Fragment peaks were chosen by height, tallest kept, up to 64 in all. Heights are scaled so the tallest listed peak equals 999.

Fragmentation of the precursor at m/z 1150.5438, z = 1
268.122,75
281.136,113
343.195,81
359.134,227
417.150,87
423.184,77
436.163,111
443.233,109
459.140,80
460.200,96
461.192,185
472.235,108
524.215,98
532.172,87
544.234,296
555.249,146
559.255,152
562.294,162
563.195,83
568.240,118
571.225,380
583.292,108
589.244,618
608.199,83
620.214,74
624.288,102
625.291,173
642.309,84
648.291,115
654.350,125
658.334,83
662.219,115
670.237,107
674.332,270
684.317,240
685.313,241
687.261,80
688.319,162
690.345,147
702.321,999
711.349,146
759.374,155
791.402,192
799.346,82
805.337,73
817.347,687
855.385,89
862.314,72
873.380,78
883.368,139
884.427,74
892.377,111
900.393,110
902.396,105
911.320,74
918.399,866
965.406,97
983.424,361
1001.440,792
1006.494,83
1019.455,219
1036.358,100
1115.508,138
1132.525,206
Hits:
  TEETQIDTTL 99%
Calculated monoisotopic mass: 1149.5401 Da | Source protein: Integrin beta-4 (ITGB4, P16144) | Protein positions: 87-96 | Organism: Homo sapiens | Neutral mass: 1149.537 Da
Interpreted peaks:
y5 562.294
y6 +Q 690.345
y7 +T 791.402
b4 461.192
b5 +Q 589.244
b6 +I 702.321
b7 +D 817.347
b8 +T 918.399
b9 +T 1019.455
b5-H2O 571.225
b6-H2O 684.317
b6-NH3 685.313
b7-H2O 799.346
b8-H2O 900.393
b9-H2O 1001.440
a6 674.332
precursor-H2O 1132.525
int(TQI) 343.195
int(ETQI) 472.235

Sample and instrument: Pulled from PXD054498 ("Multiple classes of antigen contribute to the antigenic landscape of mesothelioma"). This sample is of Homo sapiens origin. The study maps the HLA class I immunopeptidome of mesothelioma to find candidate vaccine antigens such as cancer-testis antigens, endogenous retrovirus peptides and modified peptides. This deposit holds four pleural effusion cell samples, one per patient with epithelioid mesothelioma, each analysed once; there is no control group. Sample conditions: material: pleural effusion cells; clinical group: epithelioid malignant pleural mesothelioma; extract: HLA class I peptides (W6/32 immunoprecipitation). The peptides were measured without protease digestion. The data come from Bruker Daltonics timsTOF series.